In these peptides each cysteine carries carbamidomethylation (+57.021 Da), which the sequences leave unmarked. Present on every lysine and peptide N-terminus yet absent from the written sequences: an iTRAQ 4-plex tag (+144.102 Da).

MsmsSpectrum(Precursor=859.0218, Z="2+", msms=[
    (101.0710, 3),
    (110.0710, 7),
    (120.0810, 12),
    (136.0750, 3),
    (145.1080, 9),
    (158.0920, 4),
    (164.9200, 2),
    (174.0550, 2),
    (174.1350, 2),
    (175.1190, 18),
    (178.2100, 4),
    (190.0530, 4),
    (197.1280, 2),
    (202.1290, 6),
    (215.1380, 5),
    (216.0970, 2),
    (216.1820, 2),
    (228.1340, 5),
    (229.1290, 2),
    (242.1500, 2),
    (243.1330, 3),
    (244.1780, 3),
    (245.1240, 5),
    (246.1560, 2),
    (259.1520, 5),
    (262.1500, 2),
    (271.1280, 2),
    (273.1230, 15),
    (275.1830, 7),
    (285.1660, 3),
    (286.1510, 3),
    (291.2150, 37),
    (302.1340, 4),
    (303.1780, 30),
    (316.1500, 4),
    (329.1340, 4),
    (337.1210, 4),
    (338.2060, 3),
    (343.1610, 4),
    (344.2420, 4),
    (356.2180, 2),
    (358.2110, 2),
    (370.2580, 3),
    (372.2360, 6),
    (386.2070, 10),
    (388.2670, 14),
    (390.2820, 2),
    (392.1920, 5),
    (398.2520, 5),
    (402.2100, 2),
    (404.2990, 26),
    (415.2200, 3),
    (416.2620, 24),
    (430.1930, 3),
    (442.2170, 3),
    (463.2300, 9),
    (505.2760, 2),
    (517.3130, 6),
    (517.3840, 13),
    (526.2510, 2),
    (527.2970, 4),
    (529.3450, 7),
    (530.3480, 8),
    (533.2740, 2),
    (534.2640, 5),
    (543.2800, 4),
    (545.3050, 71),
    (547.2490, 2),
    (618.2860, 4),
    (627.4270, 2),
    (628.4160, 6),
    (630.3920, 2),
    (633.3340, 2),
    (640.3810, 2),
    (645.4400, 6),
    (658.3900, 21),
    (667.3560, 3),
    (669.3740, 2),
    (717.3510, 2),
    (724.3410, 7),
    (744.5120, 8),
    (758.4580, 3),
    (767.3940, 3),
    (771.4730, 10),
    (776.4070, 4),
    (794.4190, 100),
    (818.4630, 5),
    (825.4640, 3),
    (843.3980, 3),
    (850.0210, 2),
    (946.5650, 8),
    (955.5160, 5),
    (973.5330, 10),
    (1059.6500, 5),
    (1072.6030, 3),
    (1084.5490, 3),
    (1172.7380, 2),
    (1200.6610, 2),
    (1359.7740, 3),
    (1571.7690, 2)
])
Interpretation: GTIEILSDVQLIK, 99%
Error: +0.8 ppm
Explained intensity: 54%
Bonds covered: 11 of 12
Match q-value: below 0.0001
Protein match: Large ribosomal subunit protein uL10 (Rplp0, P14869)
Taxon: Mus musculus
Neutral mass: 1716.029 Da
Order taken from the database: S7-D8
Ion assignments:
101.0710  imm. Q
145.1080  tag ion
174.1350  a1
197.1280  internal TI-H2O
202.1290  b1
215.1380  internal TI
228.1340  internal VQ
242.1500  internal QL
243.1330  internal IE
275.1830  a2
285.1660  b2-H2O
291.2150  y1
302.1340  internal SDV
303.1780  b2
316.1500  internal LSD
338.2060  internal IEI-H2O
343.1610  internal DVQ
356.2180  internal IEI
388.2670  a3
398.2520  b3-H2O
404.2990  y2
415.2200  internal LSDV
416.2620  b3
430.1930  internal SDVQ
517.3130  a4
517.3840  y3
527.2970  b4-H2O
545.3050  b4
627.4270  y4-H2O
628.4160  y4-NH3
630.3920  a5
640.3810  b5-H2O
645.4400  y4
658.3900  b5
744.5120  y5
758.4580  y12(2+)
771.4730  b6
850.0210  p-H2O(2+)
946.5650  y7
955.5160  b8-H2O
973.5330  b8
1059.6500  y8
1072.6030  b9
1172.7380  y9
1200.6610  b10

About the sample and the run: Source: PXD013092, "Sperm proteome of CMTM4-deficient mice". The sample material stems from Mus musculus. Sample details: material: sperm; itraq mix: Cmtm4 knockout and wild type. Protease used: trypsin. Mass spectrometer: Q Exactive.